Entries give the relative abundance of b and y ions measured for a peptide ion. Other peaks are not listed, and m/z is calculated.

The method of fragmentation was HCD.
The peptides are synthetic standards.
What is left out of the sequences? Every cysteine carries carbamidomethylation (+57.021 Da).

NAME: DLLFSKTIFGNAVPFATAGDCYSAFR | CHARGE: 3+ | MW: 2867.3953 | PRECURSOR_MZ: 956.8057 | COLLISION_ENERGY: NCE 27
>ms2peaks
m/z 175.119, relInt 0.080, assignment y1
m/z 229.118, relInt 0.238, assignment b2
m/z 322.187, relInt 0.052, assignment y2
m/z 342.202, relInt 0.235, assignment b3
m/z 393.224, relInt 0.055, assignment y3
m/z 480.257, relInt 0.086, assignment y4
m/z 489.271, relInt 0.092, assignment b4
m/z 533.303, relInt 0.011, assignment b9^2+
m/z 574.245, relInt 0.021, assignment y10^2+
m/z 576.303, relInt 0.033, assignment b5
m/z 618.835, relInt 0.145, assignment b11^2+
m/z 643.320, relInt 0.048, assignment y5
m/z 654.353, relInt 0.627, assignment b12^2+
m/z 683.298, relInt 0.017, assignment y12^2+
m/z 703.888, relInt 0.037, assignment b13^2+
m/z 704.398, relInt 0.055, assignment b6
m/z 731.825, relInt 1.000, assignment y13^2+
m/z 781.359, relInt 0.060, assignment y14^2+
m/z 803.350, relInt 0.113, assignment y6
m/z 805.445, relInt 0.036, assignment b7
m/z 918.377, relInt 0.040, assignment y7
m/z 918.529, relInt 0.108, assignment b8
m/z 975.399, relInt 0.388, assignment y8
m/z 1046.436, relInt 0.160, assignment y9
m/z 1065.598, relInt 0.103, assignment b9
m/z 1122.619, relInt 0.033, assignment b10
m/z 1147.484, relInt 0.224, assignment y10
m/z 1218.521, relInt 0.136, assignment y11
m/z 1236.662, relInt 0.044, assignment b11
m/z 1307.699, relInt 0.158, assignment b12
m/z 1365.589, relInt 0.043, assignment y12
m/z 1406.768, relInt 0.258, assignment b13
m/z 1462.642, relInt 0.884, assignment y13

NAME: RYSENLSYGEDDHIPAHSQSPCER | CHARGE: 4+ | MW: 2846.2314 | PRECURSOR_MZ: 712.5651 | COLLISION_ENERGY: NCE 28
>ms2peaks
m/z 175.119, relInt 0.135, assignment y1
m/z 268.627, relInt 0.027, assignment b4^2+
m/z 281.126, relInt 0.058, assignment y4^2+
m/z 320.172, relInt 0.027, assignment b2
m/z 324.642, relInt 0.023, assignment y5^2+
m/z 325.648, relInt 0.063, assignment b5^2+
m/z 382.190, relInt 0.094, assignment b6^2+
m/z 425.706, relInt 0.207, assignment b7^2+
m/z 432.187, relInt 0.057, assignment y7^2+
m/z 473.558, relInt 0.135, assignment y12^3+
m/z 500.717, relInt 0.168, assignment y8^2+
m/z 511.900, relInt 0.133, assignment y13^3+
m/z 535.749, relInt 0.041, assignment b9^2+
m/z 536.235, relInt 0.244, assignment y9^2+
m/z 536.246, relInt 0.244, assignment b4
m/z 550.243, relInt 0.107, assignment y14^3+
m/z 561.245, relInt 0.430, assignment y4
m/z 584.762, relInt 0.436, assignment y10^2+
m/z 593.257, relInt 0.062, assignment y15^3+
m/z 612.264, relInt 0.264, assignment y16^3+
m/z 641.304, relInt 0.211, assignment y11^2+
m/z 648.277, relInt 0.494, assignment y5
m/z 650.289, relInt 1.000, assignment b5
m/z 662.298, relInt 0.188, assignment b17^3+
m/z 666.618, relInt 0.294, assignment y17^3+
m/z 691.308, relInt 0.174, assignment b18^3+
m/z 695.629, relInt 0.192, assignment y18^3+
m/z 709.833, relInt 0.201, assignment y12^2+
m/z 733.995, relInt 0.104, assignment b19^3+
m/z 763.005, relInt 0.124, assignment b20^3+
m/z 763.373, relInt 0.529, assignment b6
m/z 767.347, relInt 0.124, assignment y13^2+
m/z 776.336, relInt 0.260, assignment y6
m/z 783.826, relInt 0.406, assignment b13^2+
m/z 824.860, relInt 0.212, assignment y14^2+
m/z 840.368, relInt 0.265, assignment b14^2+
m/z 850.405, relInt 0.689, assignment b7
m/z 863.368, relInt 0.569, assignment y7
m/z 888.895, relInt 0.033, assignment b15^2+
m/z 889.382, relInt 0.176, assignment y15^2+
m/z 891.714, relInt 0.039, assignment b23^3+
m/z 917.892, relInt 0.781, assignment y16^2+
m/z 924.413, relInt 0.518, assignment b16^2+
m/z 992.943, relInt 0.089, assignment b17^2+
m/z 999.424, relInt 0.504, assignment y17^2+
m/z 1000.427, relInt 0.347, assignment y8
m/z 1013.469, relInt 0.153, assignment b8
m/z 1042.940, relInt 0.305, assignment y18^2+
m/z 1070.490, relInt 0.118, assignment b9
m/z 1099.482, relInt 0.040, assignment y19^2+
m/z 1168.516, relInt 0.760, assignment y10
m/z 1199.533, relInt 0.053, assignment b10
m/z 1281.600, relInt 0.027, assignment y11
m/z 1314.560, relInt 0.101, assignment b11
m/z 1429.587, relInt 0.099, assignment b12

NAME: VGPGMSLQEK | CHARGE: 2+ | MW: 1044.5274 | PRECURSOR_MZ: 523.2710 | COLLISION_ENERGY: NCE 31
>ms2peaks
m/z 147.113, relInt 0.091, assignment y1
m/z 157.097, relInt 0.054, assignment b2
m/z 276.155, relInt 0.044, assignment y2
m/z 404.214, relInt 0.035, assignment y3
m/z 445.226, relInt 1.000, assignment y8^2+
m/z 473.737, relInt 0.160, assignment y9^2+
m/z 517.298, relInt 0.032, assignment y4
m/z 604.330, relInt 0.251, assignment y5
m/z 735.371, relInt 0.133, assignment y6
m/z 792.392, relInt 0.415, assignment y7
m/z 889.445, relInt 0.102, assignment y8
m/z 946.466, relInt 0.202, assignment y9

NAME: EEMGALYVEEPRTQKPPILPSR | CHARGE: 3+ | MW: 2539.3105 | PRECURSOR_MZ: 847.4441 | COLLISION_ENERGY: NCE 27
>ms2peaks
m/z 175.119, relInt 0.086, assignment y1
m/z 259.092, relInt 0.369, assignment b2
m/z 390.133, relInt 0.065, assignment b3
m/z 390.242, relInt 0.289, assignment y7^2+
m/z 518.192, relInt 0.160, assignment b5
m/z 631.276, relInt 0.073, assignment b6
m/z 695.420, relInt 0.411, assignment y12^2+
m/z 759.941, relInt 0.193, assignment y13^2+
m/z 779.477, relInt 0.196, assignment y7
m/z 824.462, relInt 0.453, assignment y14^2+
m/z 873.997, relInt 0.611, assignment y15^2+
m/z 955.528, relInt 1.000, assignment y16^2+
m/z 1012.070, relInt 0.486, assignment y17^2+
m/z 1076.100, relInt 0.236, assignment y19^2+
m/z 1141.620, relInt 0.163, assignment y20^2+

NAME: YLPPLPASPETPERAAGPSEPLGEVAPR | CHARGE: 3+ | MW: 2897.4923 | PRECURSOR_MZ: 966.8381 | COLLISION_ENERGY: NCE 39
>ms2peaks
m/z 172.108, relInt 0.005, assignment y3^2+
m/z 175.119, relInt 0.203, assignment y1
m/z 272.172, relInt 0.371, assignment y2
m/z 277.155, relInt 0.201, assignment b2
m/z 343.209, relInt 0.193, assignment y3
m/z 374.207, relInt 0.026, assignment b3
m/z 419.743, relInt 0.052, assignment y8^2+
m/z 442.277, relInt 0.509, assignment y4
m/z 471.260, relInt 0.069, assignment b4
m/z 571.320, relInt 0.038, assignment y5
m/z 576.306, relInt 0.009, assignment y11^2+
m/z 628.341, relInt 0.153, assignment y6
m/z 741.425, relInt 0.051, assignment y7
m/z 753.905, relInt 0.175, assignment y15^2+
m/z 838.478, relInt 0.627, assignment y8
m/z 839.466, relInt 0.217, assignment b8
m/z 866.952, relInt 0.191, assignment y17^2+
m/z 874.454, relInt 0.010, assignment b17^2+
m/z 917.476, relInt 0.278, assignment y18^2+
m/z 967.521, relInt 0.039, assignment y9
m/z 981.998, relInt 0.050, assignment y19^2+
m/z 1030.524, relInt 0.415, assignment y20^2+
m/z 1031.018, relInt 0.453, assignment b20^2+
m/z 1054.553, relInt 0.033, assignment y10
m/z 1074.040, relInt 0.199, assignment y21^2+
m/z 1079.544, relInt 0.028, assignment b21^2+
m/z 1109.559, relInt 0.199, assignment y22^2+
m/z 1136.086, relInt 0.070, assignment b22^2+
m/z 1151.605, relInt 0.100, assignment y11
m/z 1158.085, relInt 1.000, assignment y23^2+
m/z 1208.627, relInt 0.158, assignment y12
m/z 1214.627, relInt 0.149, assignment y24^2+
m/z 1263.153, relInt 0.258, assignment y25^2+
m/z 1263.662, relInt 0.402, assignment b12
m/z 1279.664, relInt 0.104, assignment y13
m/z 1311.680, relInt 0.073, assignment y26^2+
m/z 1350.701, relInt 0.126, assignment y14
m/z 1506.802, relInt 0.010, assignment y15

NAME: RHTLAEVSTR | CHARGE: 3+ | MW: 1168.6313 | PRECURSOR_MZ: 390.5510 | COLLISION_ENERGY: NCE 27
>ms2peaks
m/z 147.587, relInt 0.047, assignment b2^2+
m/z 175.119, relInt 0.134, assignment y1
m/z 182.103, relInt 0.018, assignment y3^2+
m/z 198.111, relInt 0.329, assignment b3^2+
m/z 254.653, relInt 0.352, assignment b4^2+
m/z 276.167, relInt 0.114, assignment y2
m/z 290.172, relInt 0.286, assignment b5^2+
m/z 294.167, relInt 0.269, assignment b2
m/z 296.158, relInt 0.007, assignment y5^2+
m/z 354.693, relInt 0.286, assignment b6^2+
m/z 363.199, relInt 1.000, assignment y3
m/z 395.215, relInt 0.588, assignment b3
m/z 404.227, relInt 0.019, assignment b7^2+
m/z 438.743, relInt 0.004, assignment y8^2+
m/z 447.743, relInt 0.006, assignment b8^2+
m/z 462.267, relInt 0.898, assignment y4
m/z 498.267, relInt 0.004, assignment b9^2+
m/z 508.299, relInt 0.305, assignment b4
m/z 579.336, relInt 0.311, assignment b5
m/z 591.310, relInt 0.684, assignment y5
m/z 662.347, relInt 0.868, assignment y6
m/z 708.379, relInt 0.367, assignment b6
m/z 775.431, relInt 0.065, assignment y7
m/z 807.447, relInt 0.008, assignment b7
m/z 876.479, relInt 0.010, assignment y8

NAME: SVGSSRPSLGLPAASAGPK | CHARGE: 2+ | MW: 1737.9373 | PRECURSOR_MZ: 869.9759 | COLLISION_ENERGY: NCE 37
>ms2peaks
m/z 147.113, relInt 0.321, assignment y1
m/z 187.108, relInt 0.103, assignment b2
m/z 244.166, relInt 0.912, assignment y2
m/z 301.187, relInt 1.000, assignment y3
m/z 372.224, relInt 0.397, assignment y4
m/z 459.256, relInt 0.327, assignment y5
m/z 521.288, relInt 0.089, assignment b11^2+
m/z 530.293, relInt 0.188, assignment y6
m/z 569.814, relInt 0.045, assignment b12^2+
m/z 574.294, relInt 0.189, assignment b6
m/z 698.383, relInt 0.477, assignment y8
m/z 868.489, relInt 0.090, assignment y10
m/z 928.485, relInt 0.295, assignment b10
m/z 1041.569, relInt 0.655, assignment b11
m/z 1165.658, relInt 0.210, assignment y13
m/z 1209.659, relInt 0.148, assignment b13
m/z 1280.696, relInt 0.120, assignment b14
m/z 1367.728, relInt 0.131, assignment b15
m/z 1438.765, relInt 0.144, assignment b16
m/z 1495.786, relInt 0.480, assignment b17
m/z 1552.844, relInt 0.053, assignment y17